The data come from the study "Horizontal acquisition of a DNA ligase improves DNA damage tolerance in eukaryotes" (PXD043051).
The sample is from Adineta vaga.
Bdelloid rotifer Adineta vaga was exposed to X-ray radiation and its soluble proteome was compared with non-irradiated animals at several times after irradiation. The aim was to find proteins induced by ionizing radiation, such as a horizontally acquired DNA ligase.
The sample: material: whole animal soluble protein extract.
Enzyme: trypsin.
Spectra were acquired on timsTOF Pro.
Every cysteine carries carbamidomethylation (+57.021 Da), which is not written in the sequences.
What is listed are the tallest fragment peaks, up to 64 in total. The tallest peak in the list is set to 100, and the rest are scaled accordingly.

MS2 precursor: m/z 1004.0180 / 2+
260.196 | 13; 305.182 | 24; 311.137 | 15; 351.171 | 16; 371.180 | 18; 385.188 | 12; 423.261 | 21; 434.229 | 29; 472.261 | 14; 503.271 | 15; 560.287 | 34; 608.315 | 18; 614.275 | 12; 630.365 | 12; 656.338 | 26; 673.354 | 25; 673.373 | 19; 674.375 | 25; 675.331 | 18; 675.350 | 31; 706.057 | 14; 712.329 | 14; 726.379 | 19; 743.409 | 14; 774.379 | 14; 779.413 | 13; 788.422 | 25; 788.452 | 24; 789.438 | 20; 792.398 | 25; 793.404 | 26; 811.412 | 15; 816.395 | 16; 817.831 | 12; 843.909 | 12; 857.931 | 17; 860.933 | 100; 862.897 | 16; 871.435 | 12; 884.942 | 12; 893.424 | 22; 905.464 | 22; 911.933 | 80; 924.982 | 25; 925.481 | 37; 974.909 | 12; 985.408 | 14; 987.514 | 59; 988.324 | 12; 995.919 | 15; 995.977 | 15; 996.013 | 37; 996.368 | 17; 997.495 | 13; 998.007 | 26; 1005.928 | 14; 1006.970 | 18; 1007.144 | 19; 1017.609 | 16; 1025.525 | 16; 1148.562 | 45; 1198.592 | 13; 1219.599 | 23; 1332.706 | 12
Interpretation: SAKPGSFIAGADINMLESAK
Certainty: 0.99
Modified residues: none
Monoisotopic mass: 2006.0143 Da
Backbone bonds with an ion: 10 of 19
Peptide ends: one end was not made by the enzyme
Fragment matches: 305.182 y3 | 434.229 y4 | 472.261 int. INML | 608.315 b13++ | 656.338 b14-H2O++ | 675.350 b7 | 774.379 y7-H2O | 788.422 b8 | 792.398 y7 | 860.933 y17++ | 905.464 y8 | 924.982 y18++ | 925.481 y18++ 13C | 987.514 b11 | 1148.562 y11 | 1198.592 b13-NH3 | 1219.599 y12 | 1332.706 y13